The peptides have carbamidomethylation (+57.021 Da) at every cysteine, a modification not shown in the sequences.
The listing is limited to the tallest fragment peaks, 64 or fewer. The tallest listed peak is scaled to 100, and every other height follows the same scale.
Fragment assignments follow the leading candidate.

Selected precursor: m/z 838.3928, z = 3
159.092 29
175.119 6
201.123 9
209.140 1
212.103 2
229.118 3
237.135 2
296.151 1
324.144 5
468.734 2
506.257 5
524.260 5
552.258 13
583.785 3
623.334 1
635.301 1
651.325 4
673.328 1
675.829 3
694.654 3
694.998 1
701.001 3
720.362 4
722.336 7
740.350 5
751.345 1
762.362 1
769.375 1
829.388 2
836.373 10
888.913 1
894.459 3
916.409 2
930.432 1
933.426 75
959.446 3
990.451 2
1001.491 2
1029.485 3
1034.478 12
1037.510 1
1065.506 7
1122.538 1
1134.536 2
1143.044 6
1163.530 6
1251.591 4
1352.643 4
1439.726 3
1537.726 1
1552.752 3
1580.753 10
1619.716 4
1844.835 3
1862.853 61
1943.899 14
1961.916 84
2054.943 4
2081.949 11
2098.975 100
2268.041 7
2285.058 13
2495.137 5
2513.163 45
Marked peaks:
159.092  immonium W
175.119  y1
201.123  a2
209.140  internal HV-CO
212.103  internal PN
229.118  b2
237.135  internal HV
296.151  internal WH-CO
324.144  internal WH
506.257  y4
524.260  a4
552.258  b4
623.334  a5
635.301  y5
651.325  b5
675.829  b12++
722.336  y6
740.350  b13++
762.362  y20+++
836.373  y7
894.459  b7
916.409  y8-NH3
933.426  y8
1034.478  y9
1552.752  a14
1580.753  b14
1619.716  y15
1844.835  y17-H2O
1862.853  y17
1943.899  y18-H2O
1961.916  y18
2081.949  y19-NH3
2098.975  y19
2268.041  y20-NH3
2285.058  y20
2513.163  p
Top candidate: DLWHVSRPSGSQETPNSETTER - 0.99
PTMs: none
Error: -0.5 ppm
Bonds covered: 13 of 21
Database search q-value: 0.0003
From protein: AMP deaminase (LOC113504794, A0A7E5WQK9)
Protein positions: 7-28
Neutral mass: 2512.157 Da
Residues the ladder does not order: D1-L2, S6-R7, P8-Q12, T19-E21

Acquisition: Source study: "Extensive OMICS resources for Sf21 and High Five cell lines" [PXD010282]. Species listed for the study: Spodoptera frugiperda and Trichoplusia ni. Recorded for this sample: strain: High Five; material: cells; extract: tryptic peptides, high pH reversed-phase prefractionated; method: MaxQuant Andromeda peak list, HCD FTMS. Peptides were generated by digestion with trypsin. Note that fragments of known charge are reported as if singly charged.